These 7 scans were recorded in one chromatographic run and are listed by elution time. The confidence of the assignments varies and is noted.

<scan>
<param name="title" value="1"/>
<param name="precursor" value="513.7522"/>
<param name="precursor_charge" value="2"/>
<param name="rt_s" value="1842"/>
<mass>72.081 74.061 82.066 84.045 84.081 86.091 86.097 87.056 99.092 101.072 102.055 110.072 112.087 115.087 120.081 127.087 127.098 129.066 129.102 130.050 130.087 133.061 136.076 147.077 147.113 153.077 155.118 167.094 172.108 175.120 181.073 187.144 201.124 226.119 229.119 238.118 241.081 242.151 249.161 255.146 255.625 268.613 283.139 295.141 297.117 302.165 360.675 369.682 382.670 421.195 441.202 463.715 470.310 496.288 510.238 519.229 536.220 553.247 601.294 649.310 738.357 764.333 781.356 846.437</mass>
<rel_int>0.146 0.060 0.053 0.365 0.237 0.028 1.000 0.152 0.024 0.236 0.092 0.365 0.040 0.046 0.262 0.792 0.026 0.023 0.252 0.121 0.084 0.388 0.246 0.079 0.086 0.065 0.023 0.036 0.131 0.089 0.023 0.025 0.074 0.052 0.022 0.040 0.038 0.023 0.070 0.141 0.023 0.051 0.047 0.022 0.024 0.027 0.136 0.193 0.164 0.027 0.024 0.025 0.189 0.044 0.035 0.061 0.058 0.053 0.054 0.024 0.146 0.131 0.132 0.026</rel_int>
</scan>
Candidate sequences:
1) [Carbamyl]-HTRDLDIN (0.85)
Modified residues: carbamylation on the N-terminus | Mass error: +0.8 ppm | Share of listed intensity explained: 36% | Order not shown by the fragments: T2-D4, L5-D6
Fragment annotation:
| m/z | ion |
|---|---|
| 74.061 | imm T |
| 86.097 | imm L/I |
| 87.056 | imm N |
| 110.072 | imm H |
| 112.087 | imm R-NH3 |
| 133.061 | y1 |
| 153.077 | a1 |
| 181.073 | b1 |
| 229.119 | y2-NH3 |
| 268.613 | b4-NH3^2 |
| 382.670 | b6-NH3^2 |
| 421.195 | b3-NH3 |
| 536.220 | b4-NH3 |
| 553.247 | b4 |
| 649.310 | b5-NH3 |
| 764.333 | b6-NH3 |
| 781.356 | b6 |
| 846.437 | y7 |

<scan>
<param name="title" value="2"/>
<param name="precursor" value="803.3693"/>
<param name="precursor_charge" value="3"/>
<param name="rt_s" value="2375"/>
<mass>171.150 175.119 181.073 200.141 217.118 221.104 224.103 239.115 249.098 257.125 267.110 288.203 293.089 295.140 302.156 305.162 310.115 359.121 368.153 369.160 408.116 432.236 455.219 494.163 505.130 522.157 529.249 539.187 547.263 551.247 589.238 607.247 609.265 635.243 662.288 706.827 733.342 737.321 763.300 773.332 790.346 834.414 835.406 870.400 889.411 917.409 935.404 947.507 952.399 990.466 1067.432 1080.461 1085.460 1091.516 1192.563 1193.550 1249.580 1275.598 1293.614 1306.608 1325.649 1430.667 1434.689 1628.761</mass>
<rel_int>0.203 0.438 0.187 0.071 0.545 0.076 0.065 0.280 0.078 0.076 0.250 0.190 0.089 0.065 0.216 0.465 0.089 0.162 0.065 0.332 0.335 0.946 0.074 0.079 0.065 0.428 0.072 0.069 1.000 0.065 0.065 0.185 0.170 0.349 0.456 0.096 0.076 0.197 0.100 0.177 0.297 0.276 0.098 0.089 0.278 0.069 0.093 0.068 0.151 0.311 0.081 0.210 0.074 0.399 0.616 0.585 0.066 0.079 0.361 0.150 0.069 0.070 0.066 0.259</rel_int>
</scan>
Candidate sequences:
1) [Carbamyl]-HEDNIQPTHTTTTVQDDAWR (0.85)
Modified residues: carbamylation on the N-terminus | Mass error: +3.0 ppm | Share of listed intensity explained: 56% | Order not shown by the fragments: D3-N4, I5-Q6, P7-T8, A18-W19
Fragment annotation:
| m/z | ion |
|---|---|
| 175.119 | y1 |
| 181.073 | b1 |
| 221.104 | TH-H2O internal |
| 239.115 | TH internal |
| 310.115 | b2 |
| 359.121 | EDN internal |
| 432.236 | y3 |
| 522.157 | b4-NH3 |
| 529.249 | y4-H2O |
| 539.187 | b4 |
| 547.263 | y4 |
| 635.243 | b5-NH3 |
| 662.288 | y5 |
| 706.827 | y12-H2O^2 |
| 763.300 | b6-NH3 |
| 773.332 | y6-NH3 |
| 790.346 | y6 |
| 870.400 | y15-NH3^2 |
| 889.411 | y7 |
| 990.466 | y8 |
| 1091.516 | y9 |
| 1192.563 | y10 |
| 1275.598 | y11-H2O |
| 1293.614 | y11 |
| 1430.667 | y12 |
| 1628.761 | y14 |

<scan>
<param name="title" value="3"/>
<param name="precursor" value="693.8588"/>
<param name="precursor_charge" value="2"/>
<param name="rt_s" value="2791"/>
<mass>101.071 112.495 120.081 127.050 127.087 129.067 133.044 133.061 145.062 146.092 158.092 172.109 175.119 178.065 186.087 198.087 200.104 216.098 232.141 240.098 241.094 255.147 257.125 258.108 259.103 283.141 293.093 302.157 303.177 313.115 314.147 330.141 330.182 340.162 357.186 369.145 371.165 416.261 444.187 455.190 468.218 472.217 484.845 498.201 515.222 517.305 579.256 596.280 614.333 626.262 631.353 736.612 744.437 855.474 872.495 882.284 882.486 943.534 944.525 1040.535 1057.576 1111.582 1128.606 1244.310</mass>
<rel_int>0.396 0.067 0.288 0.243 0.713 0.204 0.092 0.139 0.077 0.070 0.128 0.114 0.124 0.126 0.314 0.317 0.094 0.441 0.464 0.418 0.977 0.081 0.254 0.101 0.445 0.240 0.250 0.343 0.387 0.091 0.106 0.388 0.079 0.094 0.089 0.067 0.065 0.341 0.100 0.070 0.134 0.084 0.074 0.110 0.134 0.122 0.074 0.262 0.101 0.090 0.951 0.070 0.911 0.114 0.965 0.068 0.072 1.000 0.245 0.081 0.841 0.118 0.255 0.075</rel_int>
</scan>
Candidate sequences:
1) [Carbamyl]-TNANAQINTLAGR (0.90)
Modified residues: carbamylation on the N-terminus | Mass error: +1.4 ppm | Share of listed intensity explained: 70% | Order not shown by the fragments: none
Fragment annotation:
| m/z | ion |
|---|---|
| 101.071 | imm Q |
| 129.067 | AG internal |
| 145.062 | b1 |
| 158.092 | y1-NH3 |
| 172.109 | AQ-CO internal |
| 175.119 | y1 |
| 186.087 | NA internal |
| 198.087 | NT-H2O internal |
| 200.104 | AQ internal |
| 216.098 | NT internal |
| 232.141 | y2 |
| 241.094 | b2-H2O |
| 257.125 | ANA internal |
| 259.103 | b2 |
| 303.177 | y3 |
| 313.115 | b3-NH3 |
| 314.147 | NAQ internal |
| 330.141 | b3 |
| 371.165 | NANA internal |
| 416.261 | y4 |
| 444.187 | b4 |
| 498.201 | b5-NH3 |
| 515.222 | b5 |
| 517.305 | y5 |
| 614.333 | y6-NH3 |
| 631.353 | y6 |
| 744.437 | y7 |
| 855.474 | y8-NH3 |
| 872.495 | y8 |
| 943.534 | y9 |
| 1057.576 | y10 |
| 1111.582 | y11-NH3 |
| 1128.606 | y11 |

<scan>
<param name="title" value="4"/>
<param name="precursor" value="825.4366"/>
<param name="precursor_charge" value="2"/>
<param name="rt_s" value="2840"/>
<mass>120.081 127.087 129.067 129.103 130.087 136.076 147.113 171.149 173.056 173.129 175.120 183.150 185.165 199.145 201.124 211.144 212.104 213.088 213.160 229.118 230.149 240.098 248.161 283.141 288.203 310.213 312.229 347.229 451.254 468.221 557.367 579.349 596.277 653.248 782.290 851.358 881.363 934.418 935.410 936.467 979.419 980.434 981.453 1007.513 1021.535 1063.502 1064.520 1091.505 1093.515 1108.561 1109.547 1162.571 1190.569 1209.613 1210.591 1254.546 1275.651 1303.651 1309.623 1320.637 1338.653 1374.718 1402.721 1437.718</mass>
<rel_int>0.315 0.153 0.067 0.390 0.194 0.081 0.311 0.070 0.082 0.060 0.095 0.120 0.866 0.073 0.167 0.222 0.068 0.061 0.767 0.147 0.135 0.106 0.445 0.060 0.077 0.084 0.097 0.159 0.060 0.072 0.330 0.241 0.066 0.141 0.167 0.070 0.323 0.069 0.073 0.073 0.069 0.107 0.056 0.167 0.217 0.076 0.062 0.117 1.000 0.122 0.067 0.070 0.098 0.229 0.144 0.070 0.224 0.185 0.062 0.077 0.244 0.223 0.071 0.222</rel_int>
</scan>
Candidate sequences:
1) LVVETTANQDPLVTK with a sodium ion in place of a proton (+21.982 Da) (unlocalised) (0.90)
Fragment annotation:
| m/z | ion |
|---|---|
| 129.103 | y1-H2O |
| 130.087 | y1-NH3 |
| 147.113 | y1 |
| 171.149 | VV-CO internal |
| 173.129 | VT-CO internal |
| 183.150 | PL-CO internal |
| 185.165 | a2 |
| 199.145 | VV internal |
| 201.124 | VT internal |
| 211.144 | PL internal |
| 213.160 | b2 |
| 229.118 | VE internal |
| 230.149 | y2-H2O |
| 248.161 | y2 |
| 310.213 | PLV internal |
| 312.229 | b3 |
| 347.229 | y3 |
| 557.367 | y5 |
| 1007.513 | y9 |
| 1093.515 | b10 |
| 1108.561 | y10 |
| 1162.571 | a11 |
| 1190.569 | b11 |
| 1209.613 | y11 |
| 1275.651 | a12 |
| 1303.651 | b12 |
| 1320.637 | y12-H2O |
| 1338.653 | y12 |
| 1374.718 | a13 |
| 1402.721 | b13 |
| 1437.718 | y13 |

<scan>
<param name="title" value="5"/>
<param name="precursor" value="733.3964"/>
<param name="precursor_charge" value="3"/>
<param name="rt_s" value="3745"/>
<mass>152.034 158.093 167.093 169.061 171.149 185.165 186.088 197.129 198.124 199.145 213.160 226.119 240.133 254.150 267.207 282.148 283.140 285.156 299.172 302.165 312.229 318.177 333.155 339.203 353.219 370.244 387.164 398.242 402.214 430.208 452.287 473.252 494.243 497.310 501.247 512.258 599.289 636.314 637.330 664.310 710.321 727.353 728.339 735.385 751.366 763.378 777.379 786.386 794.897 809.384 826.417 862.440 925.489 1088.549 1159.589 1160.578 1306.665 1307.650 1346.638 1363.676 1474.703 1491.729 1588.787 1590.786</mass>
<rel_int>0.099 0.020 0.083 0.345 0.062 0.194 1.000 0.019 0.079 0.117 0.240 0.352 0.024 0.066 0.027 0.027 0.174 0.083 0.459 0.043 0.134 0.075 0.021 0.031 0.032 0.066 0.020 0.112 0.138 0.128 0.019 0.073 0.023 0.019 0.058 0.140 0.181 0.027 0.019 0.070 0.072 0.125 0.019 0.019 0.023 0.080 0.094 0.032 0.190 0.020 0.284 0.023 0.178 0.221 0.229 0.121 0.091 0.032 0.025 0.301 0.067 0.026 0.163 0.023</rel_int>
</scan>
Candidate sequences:
1) GQLVVIPQGFAYVVQSH[Carbamidomethyl]GNK (0.75)
Fragment annotation:
| m/z | ion |
|---|---|
| 158.093 | a2 |
| 169.061 | b2-NH3 |
| 171.149 | VV-CO internal |
| 185.165 | LV-CO internal |
| 186.088 | b2 |
| 198.124 | PQ-CO internal |
| 199.145 | VV internal |
| 213.160 | LV internal |
| 226.119 | PQ internal |
| 282.148 | b3-NH3 |
| 283.140 | PQG internal |
| 299.172 | b3 |
| 312.229 | LVV internal |
| 318.177 | y3 |
| 333.155 | QGF internal |
| 339.203 | IPQ internal |
| 370.244 | a4 |
| 398.242 | b4 |
| 430.208 | PQGF internal |
| 497.310 | b5 |
| 501.247 | PQGFA internal |
| 512.258 | y4 |
| 599.289 | y5 |
| 664.310 | PQGFAY internal |
| 710.321 | y6-NH3 |
| 727.353 | y6 |
| 786.386 | y14-NH3^2 |
| 794.897 | y14^2 |
| 809.384 | y7-NH3 |
| 826.417 | y7 |
| 925.489 | y8 |
| 1088.549 | y9 |
| 1159.589 | y10 |
| 1306.665 | y11 |
| 1346.638 | y12-NH3 |
| 1363.676 | y12 |
| 1474.703 | y13-NH3 |
| 1491.729 | y13 |
| 1588.787 | y14 |

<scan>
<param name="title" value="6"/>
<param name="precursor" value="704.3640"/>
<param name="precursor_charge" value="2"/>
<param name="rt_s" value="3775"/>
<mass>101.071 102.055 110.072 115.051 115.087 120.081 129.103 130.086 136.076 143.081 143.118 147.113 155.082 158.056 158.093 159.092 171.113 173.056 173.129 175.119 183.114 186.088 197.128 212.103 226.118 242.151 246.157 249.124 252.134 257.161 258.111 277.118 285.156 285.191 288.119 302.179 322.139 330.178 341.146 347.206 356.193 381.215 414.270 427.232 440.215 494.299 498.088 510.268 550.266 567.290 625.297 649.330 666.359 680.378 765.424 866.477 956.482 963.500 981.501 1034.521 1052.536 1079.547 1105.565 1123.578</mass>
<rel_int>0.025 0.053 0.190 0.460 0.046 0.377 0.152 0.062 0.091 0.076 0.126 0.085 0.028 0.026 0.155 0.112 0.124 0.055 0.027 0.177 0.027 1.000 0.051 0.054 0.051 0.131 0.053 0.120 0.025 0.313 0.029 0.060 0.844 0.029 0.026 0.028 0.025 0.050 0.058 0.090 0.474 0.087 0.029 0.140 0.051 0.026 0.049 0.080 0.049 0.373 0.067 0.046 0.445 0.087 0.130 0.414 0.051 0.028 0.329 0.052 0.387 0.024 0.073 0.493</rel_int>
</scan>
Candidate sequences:
1) [Carbamyl]-AAVAADTVVGYTAR (0.90)
Modified residues: carbamylation on the N-terminus | Mass error: -1.4 ppm | Share of listed intensity explained: 78% | Order not shown by the fragments: none
Fragment annotation:
| m/z | ion |
|---|---|
| 115.051 | b1 |
| 115.087 | AA-CO internal |
| 136.076 | imm Y |
| 143.081 | AA internal |
| 143.118 | AV-CO internal |
| 158.093 | a2 |
| 171.113 | AV internal |
| 175.119 | y1 |
| 186.088 | b2 |
| 242.151 | AVA internal |
| 246.157 | y2 |
| 257.161 | a3 |
| 258.111 | AAD internal |
| 285.156 | b3 |
| 288.119 | ADT internal |
| 322.139 | GYT internal |
| 330.178 | y3-NH3 |
| 347.206 | y3 |
| 356.193 | b4 |
| 427.232 | b5 |
| 510.268 | y4 |
| 550.266 | y5-NH3 |
| 567.290 | y5 |
| 625.297 | b7-H2O |
| 649.330 | y6-NH3 |
| 666.359 | y6 |
| 765.424 | y7 |
| 866.477 | y8 |
| 963.500 | y9-H2O |
| 981.501 | y9 |
| 1034.521 | y10-H2O |
| 1052.536 | y10 |
| 1105.565 | y11-H2O |
| 1123.578 | y11 |

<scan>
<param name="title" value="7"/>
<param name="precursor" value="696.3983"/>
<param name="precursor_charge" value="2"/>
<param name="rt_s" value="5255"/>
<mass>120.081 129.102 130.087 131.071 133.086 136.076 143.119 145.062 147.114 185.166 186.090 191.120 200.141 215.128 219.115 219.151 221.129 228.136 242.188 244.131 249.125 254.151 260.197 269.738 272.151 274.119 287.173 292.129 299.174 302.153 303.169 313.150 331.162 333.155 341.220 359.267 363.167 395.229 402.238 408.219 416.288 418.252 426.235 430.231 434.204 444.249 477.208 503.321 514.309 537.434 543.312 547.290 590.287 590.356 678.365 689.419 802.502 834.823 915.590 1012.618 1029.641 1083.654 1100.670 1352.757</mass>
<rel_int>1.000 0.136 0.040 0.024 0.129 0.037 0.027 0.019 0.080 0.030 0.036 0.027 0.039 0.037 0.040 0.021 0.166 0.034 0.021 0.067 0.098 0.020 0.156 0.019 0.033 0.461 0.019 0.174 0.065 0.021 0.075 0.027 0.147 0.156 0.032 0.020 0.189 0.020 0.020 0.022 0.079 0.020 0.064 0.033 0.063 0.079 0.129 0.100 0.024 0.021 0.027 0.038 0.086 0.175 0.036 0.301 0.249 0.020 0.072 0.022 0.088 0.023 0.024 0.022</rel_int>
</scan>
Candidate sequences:
1) [Carbamyl]-TFANLLVSSGVIK (0.45)
2) [Carbamyl]-TFANLLVSSGVLK (0.45)
These differ only by I and L, which have the same mass.
Fragment annotation, taking the likeliest candidate:
| m/z | ion |
|---|---|
| 120.081 | imm F |
| 129.102 | y1-H2O |
| 130.087 | y1-NH3 |
| 145.062 | b1 |
| 147.114 | y1 |
| 186.090 | AN internal |
| 191.120 | FA-CO internal |
| 200.141 | NL-CO internal |
| 219.115 | FA internal |
| 228.136 | NL internal |
| 242.188 | y2-H2O |
| 244.131 | SGV internal |
| 260.197 | y2 |
| 274.119 | b2-H2O |
| 292.129 | b2 |
| 299.174 | ANL internal |
| 331.162 | VSSG internal |
| 333.155 | FAN internal |
| 341.220 | NLL internal |
| 359.267 | y3 |
| 363.167 | b3 |
| 416.288 | y4 |
| 477.208 | b4 |
| 503.321 | y5 |
| 590.287 | b5 |
| 590.356 | y6 |
| 689.419 | y7 |
| 802.502 | y8 |
| 915.590 | y9 |
| 1012.618 | y10-NH3 |
| 1029.641 | y10 |
| 1083.654 | y11-NH3 |
| 1100.670 | y11 |

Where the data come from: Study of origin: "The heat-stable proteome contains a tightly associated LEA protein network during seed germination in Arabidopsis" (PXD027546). Biological source: Arabidopsis thaliana. The study follows Arabidopsis seed germination over 72 hours, from dry seed through 24, 36, 48, 60 and 72 hours after imbibition. It focuses on the heat-stable proteome, including late embryogenesis abundant proteins, alongside primary metabolites. Three biological replicates per time point were used for proteomics. Sample conditions: strain: Col-0; genotype: wild type; extract: heat-stable protein fraction. The sample was digested using trypsin. Instrument and fragmentation method: Q Exactive HF, HCD.